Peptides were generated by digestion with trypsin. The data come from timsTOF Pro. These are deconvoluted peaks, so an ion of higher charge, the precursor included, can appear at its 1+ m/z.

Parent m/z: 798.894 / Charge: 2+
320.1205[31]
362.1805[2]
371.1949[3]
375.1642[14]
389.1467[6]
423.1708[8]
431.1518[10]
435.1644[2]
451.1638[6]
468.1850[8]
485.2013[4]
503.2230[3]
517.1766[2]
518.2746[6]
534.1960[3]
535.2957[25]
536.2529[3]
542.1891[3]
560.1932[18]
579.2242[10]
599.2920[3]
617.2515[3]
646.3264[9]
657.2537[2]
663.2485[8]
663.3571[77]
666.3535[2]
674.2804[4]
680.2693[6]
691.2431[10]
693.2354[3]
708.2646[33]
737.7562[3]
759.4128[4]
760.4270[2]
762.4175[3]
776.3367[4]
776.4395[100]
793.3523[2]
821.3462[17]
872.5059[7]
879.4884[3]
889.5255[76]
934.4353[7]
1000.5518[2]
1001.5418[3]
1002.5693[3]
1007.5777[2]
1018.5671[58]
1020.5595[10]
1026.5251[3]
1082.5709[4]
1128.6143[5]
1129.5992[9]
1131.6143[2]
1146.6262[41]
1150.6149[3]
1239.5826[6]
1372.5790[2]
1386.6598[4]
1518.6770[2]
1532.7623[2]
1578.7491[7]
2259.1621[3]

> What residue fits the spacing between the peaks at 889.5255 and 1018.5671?
The two peaks differ by 129.0416; this matches glutamate (E), residue mass 129.0426.

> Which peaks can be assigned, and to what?
535.2957 y4
663.3571 y5
776.4395 y6
889.5255 y7
1018.5671 y8
1146.6262 y9
320.1205 b3
451.1638 b4
579.2242 b5
708.2646 b6
821.3462 b7
934.4353 b8
518.2746 y4-NH3
646.3264 y5-NH3
759.4128 y6-NH3
872.5059 y7-NH3
1000.5518 y8-H2O
1001.5418 y8-NH3
1128.6143 y9-H2O
1129.5992 y9-NH3
691.2431 b6-NH3
423.1708 a4
680.2693 a6
793.3523 a7
371.1949 internal QEI
389.1467 internal MQE

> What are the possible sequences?
FGDMQEIIQNFVR, probability 99%

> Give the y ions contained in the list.
y4, y5, y6, y7, y8 and y9.

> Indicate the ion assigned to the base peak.
Assignment for m/z 776.4395: y6, i.e. the last 6 residues (IQNFVR), charge 1+.

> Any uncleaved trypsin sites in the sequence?
No, none.